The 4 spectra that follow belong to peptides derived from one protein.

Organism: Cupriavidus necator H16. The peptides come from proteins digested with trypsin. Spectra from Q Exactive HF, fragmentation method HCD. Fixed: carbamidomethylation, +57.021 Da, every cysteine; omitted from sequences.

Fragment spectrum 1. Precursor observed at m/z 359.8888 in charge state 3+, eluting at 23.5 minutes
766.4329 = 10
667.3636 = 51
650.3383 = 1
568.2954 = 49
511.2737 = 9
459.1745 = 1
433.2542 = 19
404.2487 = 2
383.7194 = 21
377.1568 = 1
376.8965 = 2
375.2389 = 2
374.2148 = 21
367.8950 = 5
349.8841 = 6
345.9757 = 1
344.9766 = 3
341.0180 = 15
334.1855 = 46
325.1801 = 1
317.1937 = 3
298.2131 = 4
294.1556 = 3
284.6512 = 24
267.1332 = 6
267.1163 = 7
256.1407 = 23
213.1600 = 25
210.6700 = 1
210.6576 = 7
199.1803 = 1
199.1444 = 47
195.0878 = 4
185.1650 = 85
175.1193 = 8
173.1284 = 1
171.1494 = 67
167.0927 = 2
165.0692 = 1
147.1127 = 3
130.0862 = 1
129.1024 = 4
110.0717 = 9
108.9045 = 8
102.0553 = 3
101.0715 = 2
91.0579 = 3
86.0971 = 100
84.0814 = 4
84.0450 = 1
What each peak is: imm. L/I 86.0971, imm. H 110.0717, internal GH-CO 167.0927, internal VV-CO 171.1494, y1 175.1193, a2 185.1650, internal GH 195.0878, internal VV 199.1444, b2 213.1600, y5++ 256.1407, y6++ 284.6512, internal VGH 294.1556, internal VVV 298.2131, y3 317.1937, y7++ 334.1855, y4 374.2148, y8++ 383.7194, y9++ 433.2542, y5 511.2737, y6 568.2954, y7-NH3 650.3383, y7 667.3636, y8 766.4329
Best match: LVVVVGHGAAR (prob. 99%)

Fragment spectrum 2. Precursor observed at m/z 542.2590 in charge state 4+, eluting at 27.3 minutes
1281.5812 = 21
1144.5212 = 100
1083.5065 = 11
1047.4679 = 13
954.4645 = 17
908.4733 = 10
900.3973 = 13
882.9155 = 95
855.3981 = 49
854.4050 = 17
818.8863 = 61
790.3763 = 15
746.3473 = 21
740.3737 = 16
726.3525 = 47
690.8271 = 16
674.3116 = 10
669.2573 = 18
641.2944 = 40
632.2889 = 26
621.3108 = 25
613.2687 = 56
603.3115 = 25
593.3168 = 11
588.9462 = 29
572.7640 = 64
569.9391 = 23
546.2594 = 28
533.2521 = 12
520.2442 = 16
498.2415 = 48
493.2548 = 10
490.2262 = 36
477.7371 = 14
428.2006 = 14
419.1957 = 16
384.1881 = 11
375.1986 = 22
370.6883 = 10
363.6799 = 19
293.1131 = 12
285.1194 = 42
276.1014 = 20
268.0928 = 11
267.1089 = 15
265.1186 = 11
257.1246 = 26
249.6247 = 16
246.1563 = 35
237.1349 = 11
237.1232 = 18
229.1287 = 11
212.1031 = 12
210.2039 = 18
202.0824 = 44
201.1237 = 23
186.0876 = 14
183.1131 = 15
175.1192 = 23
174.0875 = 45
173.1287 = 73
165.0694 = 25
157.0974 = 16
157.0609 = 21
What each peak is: internal VG 157.0974, internal TV-CO 173.1287, a2 174.0875, y1 175.1192, internal TV-H2O 183.1131, internal GAG 186.0876, internal TV 201.1237, b2 202.0824, y2-NH3 229.1287, internal VH 237.1349, y2 246.1563, internal GAQ 257.1246, b3-H2O 285.1194, y6++ 370.6883, y3 375.1986, b4-H2O 384.1881, y4 490.2262, y14+++ 546.2594, y15+++ 569.9391, y9++ 572.7640, y16+++ 588.9462, y5 603.3115, y10-H2O++ 632.2889, y10++ 641.2944, y11++ 690.8271, y6 740.3737, y12-NH3++ 746.3473, y13++ 790.3763, y14++ 818.8863, y15++ 854.4050, y16++ 882.9155, y7 900.3973, y8 1047.4679, y9 1144.5212, y10 1281.5812
Best match: NSTVGAGAQVHPFCHIDEAR (prob. 99%)
Further peaks fit a co-eluting peptide: M[Oxidation]QTYEVELDGHER/3 at m/z 541.58, with b2 276.1014, y4 498.2415, y5 613.2687, b5 669.2573, y6 726.3525, y7 855.3981, y8 954.4645, y9 1083.5065

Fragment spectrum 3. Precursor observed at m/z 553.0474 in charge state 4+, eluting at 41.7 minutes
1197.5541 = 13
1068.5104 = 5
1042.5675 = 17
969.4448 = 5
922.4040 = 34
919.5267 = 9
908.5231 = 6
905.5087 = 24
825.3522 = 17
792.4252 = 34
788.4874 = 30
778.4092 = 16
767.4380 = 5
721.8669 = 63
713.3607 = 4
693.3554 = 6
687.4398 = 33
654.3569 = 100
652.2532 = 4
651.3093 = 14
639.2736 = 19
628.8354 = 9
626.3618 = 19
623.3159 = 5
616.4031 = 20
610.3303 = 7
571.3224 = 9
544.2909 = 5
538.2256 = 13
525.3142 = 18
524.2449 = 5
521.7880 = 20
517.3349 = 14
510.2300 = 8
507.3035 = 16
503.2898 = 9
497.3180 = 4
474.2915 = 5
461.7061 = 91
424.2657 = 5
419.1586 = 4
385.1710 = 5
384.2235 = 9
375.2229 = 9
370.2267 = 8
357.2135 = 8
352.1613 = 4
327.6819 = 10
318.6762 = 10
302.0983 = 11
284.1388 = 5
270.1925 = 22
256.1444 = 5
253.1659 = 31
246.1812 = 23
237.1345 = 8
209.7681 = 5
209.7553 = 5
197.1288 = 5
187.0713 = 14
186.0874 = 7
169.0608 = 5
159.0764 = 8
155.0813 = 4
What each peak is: internal PG 155.0813, internal GT 159.0764, internal GE-H2O 169.0608, internal GE 187.0713, internal VH 237.1345, y2 246.1812, b2-NH3 253.1659, b2 270.1925, internal GED 302.0983, b6-H2O++ 318.6762, b6++ 327.6819, internal DVH 352.1613, y3-H2O 357.2135, y3 375.2229, b7++ 384.2235, internal PGTE 385.1710, b4 424.2657, y4 474.2915, a5 497.3180, b5-H2O 507.3035, y9++ 521.7880, b5 525.3142, y10++ 571.3224, a6 626.3618, y11++ 628.8354, b6 654.3569, y12++ 693.3554, y13-NH3++ 713.3607, y13++ 721.8669, b7 767.4380, y14++ 778.4092, y7 792.4252, y8 905.5087, y9 1042.5675
Best match: LRPGTELGEDVHIGNFVEVK (prob. 99%)

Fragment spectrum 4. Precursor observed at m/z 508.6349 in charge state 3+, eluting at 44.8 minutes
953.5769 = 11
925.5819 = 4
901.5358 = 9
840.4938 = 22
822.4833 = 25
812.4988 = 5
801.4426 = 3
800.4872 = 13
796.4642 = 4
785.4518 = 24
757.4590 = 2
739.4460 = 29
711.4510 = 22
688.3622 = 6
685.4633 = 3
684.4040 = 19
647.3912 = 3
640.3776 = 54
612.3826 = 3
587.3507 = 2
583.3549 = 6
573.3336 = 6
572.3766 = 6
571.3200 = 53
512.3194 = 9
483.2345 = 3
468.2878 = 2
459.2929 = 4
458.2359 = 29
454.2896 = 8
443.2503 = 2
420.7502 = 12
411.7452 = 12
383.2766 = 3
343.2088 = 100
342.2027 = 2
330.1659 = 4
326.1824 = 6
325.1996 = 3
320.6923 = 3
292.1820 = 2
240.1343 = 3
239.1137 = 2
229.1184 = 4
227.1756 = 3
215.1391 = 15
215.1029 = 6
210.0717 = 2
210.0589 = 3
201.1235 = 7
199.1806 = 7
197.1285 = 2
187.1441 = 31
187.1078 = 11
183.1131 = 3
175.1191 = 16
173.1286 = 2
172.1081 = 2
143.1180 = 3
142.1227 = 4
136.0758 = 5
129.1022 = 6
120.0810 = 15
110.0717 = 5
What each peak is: y3++ 172.1081, internal VT-CO 173.1286, y1 175.1191, internal VT-H2O 183.1131, internal LL-CO 199.1806, internal VT 201.1235, internal LL 227.1756, internal LD 229.1184, b5++ 292.1820, b6++ 320.6923, y3-H2O 325.1996, y3-NH3 326.1824, internal LLD 342.2027, y3 343.2088, b3 383.2766, b8-H2O++ 411.7452, b8++ 420.7502, y4 458.2359, b9-H2O++ 468.2878, b4 512.3194, y5 571.3200, b5 583.3549, a6 612.3826, b6 640.3776, y6 684.4040, a7 711.4510, b7 739.4460, y7 785.4518, a8 812.4988, b8-H2O 822.4833, b8 840.4938, a9 925.5819, b9 953.5769
Best match: RLLEAGVTLLDPAR (prob. 99%)
Further peaks fit a co-eluting peptide: ITDIIAQLK/2 at m/z 507.81, with b2 215.1391, b3 330.1659, b4 443.2503, y4 459.2929, y5 572.3766, y6 685.4633, y7 800.4872, y8 901.5358

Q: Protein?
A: Bifunctional protein GlmU (glmU, Q0KF07).

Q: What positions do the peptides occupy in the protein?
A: LVVVVGHGAAR (46-56), RLLEAGVTLLDPAR (242-255), NSTVGAGAQVHPFCHIDEAR (296-315), LRPGTELGEDVHIGNFVEVK (328-347).

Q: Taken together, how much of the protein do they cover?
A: The coverage comes to 65 of 454 residues, or 14%.